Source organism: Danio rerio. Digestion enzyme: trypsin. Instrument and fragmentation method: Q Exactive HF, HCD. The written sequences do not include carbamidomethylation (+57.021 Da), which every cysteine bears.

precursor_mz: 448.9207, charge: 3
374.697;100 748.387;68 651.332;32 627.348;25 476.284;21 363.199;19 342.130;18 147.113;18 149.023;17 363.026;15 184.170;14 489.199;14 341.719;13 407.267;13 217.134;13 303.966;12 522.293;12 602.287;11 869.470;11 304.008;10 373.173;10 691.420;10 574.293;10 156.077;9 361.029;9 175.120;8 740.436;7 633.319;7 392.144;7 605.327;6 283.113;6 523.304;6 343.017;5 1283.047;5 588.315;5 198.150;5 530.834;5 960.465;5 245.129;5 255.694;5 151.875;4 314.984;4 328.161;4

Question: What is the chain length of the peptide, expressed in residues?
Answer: 11 residues in total.

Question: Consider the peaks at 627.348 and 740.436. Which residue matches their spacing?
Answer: Subtraction gives 113.088, which matches the residue mass of leucine or isoleucine (L/I) (113.084).

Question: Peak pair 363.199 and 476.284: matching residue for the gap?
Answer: Delta = 113.085; match: leucine or isoleucine (L/I) (residue mass 113.084).

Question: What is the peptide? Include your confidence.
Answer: LRLEDLELTSR, probability 99%

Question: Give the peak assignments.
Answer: 175.120 [y1], 245.129 [y2-NH3], 363.199 [y3], 476.284 [y4], 605.327 [y5], 627.348 [b5], 740.436 [b6], 869.470 [b7]
Probable co-eluting peptide: FPEDFLK [z=2] - 147.113 [y1], 407.267 [y3], 489.199 [b4], 522.293 [y4], 651.332 [y5], 748.387 [y6]